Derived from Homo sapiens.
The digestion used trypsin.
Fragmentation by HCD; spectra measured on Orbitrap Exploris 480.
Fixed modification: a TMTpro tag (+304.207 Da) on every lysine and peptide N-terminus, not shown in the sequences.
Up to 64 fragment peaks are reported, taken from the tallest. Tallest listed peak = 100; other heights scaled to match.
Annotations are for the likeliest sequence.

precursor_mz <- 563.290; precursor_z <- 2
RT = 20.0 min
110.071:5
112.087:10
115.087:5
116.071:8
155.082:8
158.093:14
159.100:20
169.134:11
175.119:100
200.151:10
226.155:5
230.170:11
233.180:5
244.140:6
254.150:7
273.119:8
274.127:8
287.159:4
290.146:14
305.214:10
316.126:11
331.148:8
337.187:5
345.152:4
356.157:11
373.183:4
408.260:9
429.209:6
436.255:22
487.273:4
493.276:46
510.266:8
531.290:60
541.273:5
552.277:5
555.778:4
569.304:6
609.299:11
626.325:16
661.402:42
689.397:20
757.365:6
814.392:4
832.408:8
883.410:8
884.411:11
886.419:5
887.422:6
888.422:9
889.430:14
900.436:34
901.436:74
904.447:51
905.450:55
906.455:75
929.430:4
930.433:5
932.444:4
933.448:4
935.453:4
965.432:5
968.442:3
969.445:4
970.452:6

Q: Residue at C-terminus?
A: It is arginine (R).

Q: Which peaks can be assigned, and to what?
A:
175.12,y1
290.15,y2
436.26,b1
493.28,b2
689.40,b4
158.09,y1-NH3
273.12,y2-NH3
373.18,y3-CH4SO
569.30,y5-CH4SO
626.33,y6-CH4SO
933.45,b6-H2O
408.26,a1
661.40,a4
531.29,parent-CH4SO++
254.15,GPV internal
112.09,imm R-NH3
305.21,whole tag

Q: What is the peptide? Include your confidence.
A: MGPVM[+15.9949]DR
Chance of being right: 0.99
Alternative assignments: nothing close

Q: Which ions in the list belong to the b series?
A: b1, b2 and b4.

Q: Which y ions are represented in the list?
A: y1 and y2.

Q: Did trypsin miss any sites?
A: Count: 0.

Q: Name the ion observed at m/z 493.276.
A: Peak at m/z 493.276, assigned b2: the first 2 residues (MG), charge 1+.